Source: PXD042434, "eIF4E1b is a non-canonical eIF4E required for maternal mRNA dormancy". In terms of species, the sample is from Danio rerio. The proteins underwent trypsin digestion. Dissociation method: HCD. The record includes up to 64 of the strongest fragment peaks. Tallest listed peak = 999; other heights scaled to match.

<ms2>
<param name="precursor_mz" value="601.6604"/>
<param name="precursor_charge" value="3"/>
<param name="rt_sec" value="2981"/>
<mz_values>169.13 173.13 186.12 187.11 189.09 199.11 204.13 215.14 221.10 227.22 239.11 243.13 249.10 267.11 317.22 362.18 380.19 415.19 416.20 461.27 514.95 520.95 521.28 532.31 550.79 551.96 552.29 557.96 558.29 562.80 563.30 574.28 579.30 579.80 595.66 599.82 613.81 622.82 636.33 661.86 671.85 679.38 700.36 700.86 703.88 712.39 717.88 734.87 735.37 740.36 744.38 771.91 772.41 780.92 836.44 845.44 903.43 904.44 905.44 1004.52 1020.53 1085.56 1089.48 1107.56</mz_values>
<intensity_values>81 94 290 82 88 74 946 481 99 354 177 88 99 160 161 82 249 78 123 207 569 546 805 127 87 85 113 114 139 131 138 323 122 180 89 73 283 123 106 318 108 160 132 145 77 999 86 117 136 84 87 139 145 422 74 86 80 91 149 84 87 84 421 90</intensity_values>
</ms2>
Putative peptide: LEHTYRPVQFAGSLGK (near certain)
Chemical formula: C82H127N23O23; Theoretical neutral mass: 1801.9475 Da; Mass error: +6.6 ppm; Explained intensity: 65%; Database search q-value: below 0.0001; From protein: Protein PAT1 homolog 1 (patl1, A2RRV3); Residues: 475-490; Observed mass: 1801.959 Da
Matched peaks:
| m/z | ion |
|---|---|
| 186.12 | y2-H2O |
| 187.11 | y2-NH3 |
| 204.13 | y2 |
| 215.14 | a2 |
| 221.10 | int. HT-H2O |
| 239.11 | int. HT |
| 243.13 | b2 |
| 249.10 | int. EH-H2O |
| 267.11 | int. EH |
| 317.22 | y3 |
| 362.18 | b3-H2O |
| 380.19 | b3 |
| 461.27 | y5 |
| 520.95 | y14+++ |
| 521.28 | y14+++ M+1 |
| 532.31 | y6 |
| 562.80 | b9++ |
| 563.30 | b9++ M+1 |
| 595.66 | precursor-H2O+++ |
| 636.33 | b10++ |
| 661.86 | y12++ |
| 671.85 | b11++ |
| 679.38 | y7 |
| 700.36 | b12++ |
| 700.86 | b12++ M+1 |
| 703.88 | y13-NH3++ |
| 712.39 | y13++ |
| 734.87 | b13-H2O++ |
| 735.37 | b13-NH3++ |
| 771.91 | y14-H2O++ |
| 772.41 | y14-NH3++ |
| 780.92 | y14++ |
| 836.44 | y15-H2O++ |
| 845.44 | y15++ |
| 1107.56 | b9-NH3 |